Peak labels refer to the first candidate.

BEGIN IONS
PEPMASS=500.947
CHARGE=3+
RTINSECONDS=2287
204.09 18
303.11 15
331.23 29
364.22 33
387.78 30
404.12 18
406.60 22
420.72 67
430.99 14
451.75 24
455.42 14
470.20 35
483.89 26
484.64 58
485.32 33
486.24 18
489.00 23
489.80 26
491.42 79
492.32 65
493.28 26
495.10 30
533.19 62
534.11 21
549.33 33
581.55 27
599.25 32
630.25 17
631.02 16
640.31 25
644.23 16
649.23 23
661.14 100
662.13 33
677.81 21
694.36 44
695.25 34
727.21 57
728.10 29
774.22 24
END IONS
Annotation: y2 +GK 204.09, y3 +V 303.11, y4 +T 404.12, y5 +E 533.19, y6 +Q 661.14, y6(2+) 331.23, y7 +L 774.22, y7(2+) 387.78, y8(2+) +Q 451.75, b4 470.20, b5 +E 599.25, b6 +Q 727.21, b6(2+) 364.22, b7(2+) +L 420.72, b8(2+) +Q 484.64, b9(2+) +E 549.33, b11(2+) +TV 649.23, b11-H2O(2+) 640.31, b12(2+) or y12-H2O(2+) 677.81, parent-H2O(3+) 495.10, y5 iso1 534.11, y6 iso1 662.13, b6 iso1 728.10
Peptide: KVEIEQLQETVGK - 0.99
PTMs: none; Formula: C65H113N17O23; Explained intensity: 62%; Cleavages seen: 8 of 12; Measured neutral mass: 1499.819 Da; Stretches of unproven order: K1-I4, G12-K13

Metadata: Peptides were generated by digestion with trypsin. Fragmentation method: CID. Fragments were measured at unit resolution, so match them within 0.5 m/z.